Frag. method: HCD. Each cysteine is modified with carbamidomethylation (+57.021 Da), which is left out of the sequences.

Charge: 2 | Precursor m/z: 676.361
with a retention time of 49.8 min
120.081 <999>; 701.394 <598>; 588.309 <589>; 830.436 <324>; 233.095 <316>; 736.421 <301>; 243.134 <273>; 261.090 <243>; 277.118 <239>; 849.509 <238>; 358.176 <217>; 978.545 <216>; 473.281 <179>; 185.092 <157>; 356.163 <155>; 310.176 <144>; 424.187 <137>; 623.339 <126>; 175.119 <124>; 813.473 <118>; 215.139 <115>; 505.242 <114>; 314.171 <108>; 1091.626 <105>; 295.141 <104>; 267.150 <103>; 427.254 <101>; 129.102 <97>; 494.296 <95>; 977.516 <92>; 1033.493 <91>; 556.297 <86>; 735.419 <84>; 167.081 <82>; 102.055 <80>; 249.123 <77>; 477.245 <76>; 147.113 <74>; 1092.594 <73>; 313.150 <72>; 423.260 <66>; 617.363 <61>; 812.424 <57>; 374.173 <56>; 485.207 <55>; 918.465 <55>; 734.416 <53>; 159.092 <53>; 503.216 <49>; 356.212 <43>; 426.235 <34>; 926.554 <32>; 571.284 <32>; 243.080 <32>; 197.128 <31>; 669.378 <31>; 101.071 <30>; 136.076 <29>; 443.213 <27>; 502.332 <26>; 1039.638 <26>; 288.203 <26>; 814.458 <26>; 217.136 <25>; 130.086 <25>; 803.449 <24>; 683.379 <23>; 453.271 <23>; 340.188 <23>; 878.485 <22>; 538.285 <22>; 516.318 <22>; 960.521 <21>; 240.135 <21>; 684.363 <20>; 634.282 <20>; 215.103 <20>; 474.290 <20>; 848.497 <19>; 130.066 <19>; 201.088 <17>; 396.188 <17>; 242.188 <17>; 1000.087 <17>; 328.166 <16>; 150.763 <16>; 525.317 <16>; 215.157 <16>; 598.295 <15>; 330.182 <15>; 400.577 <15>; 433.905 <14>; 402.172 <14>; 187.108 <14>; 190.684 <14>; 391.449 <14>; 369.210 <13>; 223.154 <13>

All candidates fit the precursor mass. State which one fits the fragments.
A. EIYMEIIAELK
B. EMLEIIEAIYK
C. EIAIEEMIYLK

Selected: B, EMLEIIEAIYK.

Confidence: confident
What each peak is:
233.095 → a2
736.421 → y6
261.090 → b2
849.509 → y7
978.545 → y8
356.163 → b3-H2O
310.176 → y2
623.339 → y5
314.171 → internal-IEA
1091.626 → y9
427.254 → internal-IIEA
129.102 → y1-H2O
494.296 → y4
102.055 → a1
147.113 → y1
423.260 → y3
374.173 → b3
485.207 → b4-H2O
503.216 → b4
243.080 → b2-H2O
136.076 → imm Y
130.086 → y1-NH3
598.295 → b5-H2O